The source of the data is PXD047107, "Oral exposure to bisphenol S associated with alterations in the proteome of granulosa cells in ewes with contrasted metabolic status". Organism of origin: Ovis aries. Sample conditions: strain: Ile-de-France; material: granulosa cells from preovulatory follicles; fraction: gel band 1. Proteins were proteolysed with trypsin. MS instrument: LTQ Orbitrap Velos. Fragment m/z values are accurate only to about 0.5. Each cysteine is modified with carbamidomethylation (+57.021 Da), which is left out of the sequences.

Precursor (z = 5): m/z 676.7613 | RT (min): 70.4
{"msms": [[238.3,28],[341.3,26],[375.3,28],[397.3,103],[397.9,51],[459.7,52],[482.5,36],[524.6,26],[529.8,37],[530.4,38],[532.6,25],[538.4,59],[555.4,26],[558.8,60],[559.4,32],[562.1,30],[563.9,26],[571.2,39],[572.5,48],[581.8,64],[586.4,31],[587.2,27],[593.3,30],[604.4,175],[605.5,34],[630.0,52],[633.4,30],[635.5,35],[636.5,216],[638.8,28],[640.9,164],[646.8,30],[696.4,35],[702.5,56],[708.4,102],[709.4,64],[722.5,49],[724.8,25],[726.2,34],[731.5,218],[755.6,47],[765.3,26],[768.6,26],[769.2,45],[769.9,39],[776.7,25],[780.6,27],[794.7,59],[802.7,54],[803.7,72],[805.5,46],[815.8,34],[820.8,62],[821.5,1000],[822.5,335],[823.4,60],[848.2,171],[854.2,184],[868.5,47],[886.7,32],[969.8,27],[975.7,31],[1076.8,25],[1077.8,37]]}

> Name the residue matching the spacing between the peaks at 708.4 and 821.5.
The gap comes to 113.1. The residue that fits is leucine or isoleucine (L/I), residue mass 113.1.

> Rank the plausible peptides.
AVGHLDDLPGTLSDLSDLHAHKLRVDPVNFK (prob. 99%)

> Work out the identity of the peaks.
  593.3 b6
  604.4 y5
  605.5 y5 M+1
  708.4 b7
  731.5 y19+++
  821.5 b8
  822.5 b8 M+1
  848.2 y23-H2O+++ or y23-NH3+++
  854.2 b17++

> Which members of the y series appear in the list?
y5 and y19.

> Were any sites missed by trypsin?
missed=2; after K22 and R24.

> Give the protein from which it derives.
Hemoglobin subunit alpha-1/2 (P68240), residues 70 to 100; it is shared, with other genes numbering 5.